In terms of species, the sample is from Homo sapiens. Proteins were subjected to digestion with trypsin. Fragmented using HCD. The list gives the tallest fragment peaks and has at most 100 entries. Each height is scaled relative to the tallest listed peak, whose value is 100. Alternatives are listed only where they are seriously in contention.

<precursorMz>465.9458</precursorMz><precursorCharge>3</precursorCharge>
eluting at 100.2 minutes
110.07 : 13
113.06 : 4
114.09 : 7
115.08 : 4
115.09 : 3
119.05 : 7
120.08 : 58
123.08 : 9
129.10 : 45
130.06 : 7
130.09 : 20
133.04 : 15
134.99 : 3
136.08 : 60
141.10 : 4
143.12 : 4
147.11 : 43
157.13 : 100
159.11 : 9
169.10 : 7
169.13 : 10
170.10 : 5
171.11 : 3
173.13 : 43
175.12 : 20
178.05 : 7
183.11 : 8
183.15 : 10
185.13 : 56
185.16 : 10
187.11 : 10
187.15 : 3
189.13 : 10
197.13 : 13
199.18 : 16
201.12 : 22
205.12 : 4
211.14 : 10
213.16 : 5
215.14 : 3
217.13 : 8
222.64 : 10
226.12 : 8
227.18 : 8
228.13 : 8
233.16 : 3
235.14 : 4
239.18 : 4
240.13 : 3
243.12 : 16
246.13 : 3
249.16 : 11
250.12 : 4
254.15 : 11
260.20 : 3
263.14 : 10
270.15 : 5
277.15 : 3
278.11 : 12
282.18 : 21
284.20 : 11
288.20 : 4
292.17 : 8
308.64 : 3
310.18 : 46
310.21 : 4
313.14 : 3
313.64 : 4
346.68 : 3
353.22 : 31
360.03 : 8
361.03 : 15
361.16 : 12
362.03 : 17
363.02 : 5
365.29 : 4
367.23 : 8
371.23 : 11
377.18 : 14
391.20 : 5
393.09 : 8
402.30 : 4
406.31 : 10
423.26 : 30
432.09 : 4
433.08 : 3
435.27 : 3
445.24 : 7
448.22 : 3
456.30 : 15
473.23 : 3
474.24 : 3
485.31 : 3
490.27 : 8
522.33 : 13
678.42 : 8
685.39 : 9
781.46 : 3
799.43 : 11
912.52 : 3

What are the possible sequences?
{"AIVSILNYVIYK": "99%"}

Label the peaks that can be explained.
y1-18 = 129.10, y1-17 = 130.09, immonium Y = 136.08, y1 = 147.11, a2 = 157.13, b2 = 185.13, b3 = 284.20, y2-18 = 292.17, y2 = 310.18, b4-18 = 353.22, b4 = 371.23, int(NYV) = 377.18, int(LNY) = 391.20, y3 = 423.26, int(LNYV) = 490.27, y4 = 522.33, y5 = 685.39, y6 = 799.43, y7 = 912.52